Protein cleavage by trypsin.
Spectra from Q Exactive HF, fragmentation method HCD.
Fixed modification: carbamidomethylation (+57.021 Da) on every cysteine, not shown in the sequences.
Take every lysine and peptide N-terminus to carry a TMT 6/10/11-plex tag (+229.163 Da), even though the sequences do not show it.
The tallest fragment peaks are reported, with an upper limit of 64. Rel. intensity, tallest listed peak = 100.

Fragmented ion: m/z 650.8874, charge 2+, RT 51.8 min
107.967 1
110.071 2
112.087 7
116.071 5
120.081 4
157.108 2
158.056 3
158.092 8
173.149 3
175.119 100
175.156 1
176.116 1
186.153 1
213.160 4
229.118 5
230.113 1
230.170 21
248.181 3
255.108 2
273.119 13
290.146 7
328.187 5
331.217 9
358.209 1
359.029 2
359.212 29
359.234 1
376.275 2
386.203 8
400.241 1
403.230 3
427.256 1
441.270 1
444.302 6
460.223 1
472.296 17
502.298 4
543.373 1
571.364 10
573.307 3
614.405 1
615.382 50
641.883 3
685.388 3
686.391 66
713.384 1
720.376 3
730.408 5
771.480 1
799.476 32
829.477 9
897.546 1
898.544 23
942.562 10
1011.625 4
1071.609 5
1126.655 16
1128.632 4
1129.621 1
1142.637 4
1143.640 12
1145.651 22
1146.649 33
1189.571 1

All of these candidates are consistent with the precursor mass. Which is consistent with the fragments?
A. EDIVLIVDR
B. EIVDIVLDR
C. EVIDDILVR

Option B, EIVDIVLDR. Counting the matched b and y ions gives 10 for A, 16 for B and 8 for C.

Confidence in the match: 99%
Interpreted peaks: 175.119 y1, 290.146 y2, 403.230 y3, 502.298 y4, 615.382 y5, 730.408 y6, 829.477 y7, 942.562 y8, 359.212 b1, 472.296 b2, 571.364 b3, 686.391 b4, 799.476 b5, 898.544 b6, 1011.625 b7, 1126.655 b8, 157.108 y1-18, 158.092 y1-17, 273.119 y2-17, 386.203 y3-17, 713.384 y6-17, 331.217 a1, 444.302 a2, 543.373 a3, 771.480 a5, 641.883 p-18^2+, 213.160 internal IV, 229.118 internal DI, 328.187 internal IVD, 427.256 internal VDIV, 441.270 internal IVDI, 112.087 imm(R-17), 230.170 cleaved tag